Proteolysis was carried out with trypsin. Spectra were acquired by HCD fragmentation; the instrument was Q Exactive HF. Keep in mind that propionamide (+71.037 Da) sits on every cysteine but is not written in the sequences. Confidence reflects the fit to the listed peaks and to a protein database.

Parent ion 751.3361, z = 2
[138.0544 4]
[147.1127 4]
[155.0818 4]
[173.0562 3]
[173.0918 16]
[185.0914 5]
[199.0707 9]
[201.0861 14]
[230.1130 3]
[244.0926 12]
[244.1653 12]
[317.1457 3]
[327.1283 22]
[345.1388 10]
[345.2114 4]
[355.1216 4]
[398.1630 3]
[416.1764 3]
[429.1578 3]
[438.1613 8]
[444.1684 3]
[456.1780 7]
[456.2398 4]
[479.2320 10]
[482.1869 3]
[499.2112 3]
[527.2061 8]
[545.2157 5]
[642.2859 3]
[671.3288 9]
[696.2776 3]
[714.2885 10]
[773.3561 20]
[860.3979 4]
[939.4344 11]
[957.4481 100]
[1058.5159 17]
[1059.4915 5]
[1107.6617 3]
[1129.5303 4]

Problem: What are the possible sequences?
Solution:
  AEDGATPSPSN(deam)ETPK (good)

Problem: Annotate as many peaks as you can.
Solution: y1 (147.1127) | int DG (173.0562) | a2 (173.0918) | int PS (185.0914) | b2 (201.0861) | int GAT (230.1130) | int DGA (244.0926) | y2 (244.1653) | int DGAT (345.1388) | y3 (345.2114) | b4-H2O (355.1216) | a5 (416.1764) | int PSN(deam)E (429.1578) | b5 (444.1684) | y4-H2O (456.2398) | y9++ (479.2320) | b6-H2O (527.2061) | b6 (545.2157) | y13-H2O++ (642.2859) | y7 (773.3561) | y8 (860.3979) | y9-H2O (939.4344) | y9 (957.4481) | y10 (1058.5159) | y11 (1129.5303)

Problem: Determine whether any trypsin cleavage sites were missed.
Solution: Zero missed sites.